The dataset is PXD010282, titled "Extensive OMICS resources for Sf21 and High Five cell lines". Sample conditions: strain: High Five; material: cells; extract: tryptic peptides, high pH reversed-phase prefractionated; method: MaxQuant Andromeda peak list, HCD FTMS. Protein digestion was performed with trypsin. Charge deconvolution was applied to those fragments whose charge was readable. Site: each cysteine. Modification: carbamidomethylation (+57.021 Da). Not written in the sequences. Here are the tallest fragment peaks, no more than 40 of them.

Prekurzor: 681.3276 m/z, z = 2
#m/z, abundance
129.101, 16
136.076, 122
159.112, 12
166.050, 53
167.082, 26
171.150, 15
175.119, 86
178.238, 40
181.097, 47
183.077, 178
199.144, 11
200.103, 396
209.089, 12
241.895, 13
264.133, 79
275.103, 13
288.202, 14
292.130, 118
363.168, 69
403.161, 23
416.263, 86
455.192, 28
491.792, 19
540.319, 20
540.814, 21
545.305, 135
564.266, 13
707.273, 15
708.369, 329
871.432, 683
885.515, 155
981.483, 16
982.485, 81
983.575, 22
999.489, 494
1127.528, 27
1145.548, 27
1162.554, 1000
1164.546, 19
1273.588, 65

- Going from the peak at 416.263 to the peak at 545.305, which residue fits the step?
  A gap of 129.042 fits glutamate (E), residue mass 129.043.

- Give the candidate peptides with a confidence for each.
  AQYQYYEQLR (confidence 99%)

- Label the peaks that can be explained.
  136.076 Imm-Y
175.119 y1
183.077 b2-NH3
200.103 b2
264.133 internal-QY-CO
288.202 y2
292.130 internal-QY
363.168 b3
416.263 y3
455.192 internal-YQY
545.305 y4
708.369 y5
871.432 y6
981.483 y7-H2O
999.489 y7
1162.554 y8
1273.588 y9-NH3

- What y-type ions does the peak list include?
  y1, y2, y3, y4, y5, y6, y7 and y8.

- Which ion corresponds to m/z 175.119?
  m/z 175.119, ion y1, the last residue (R), charge 1+.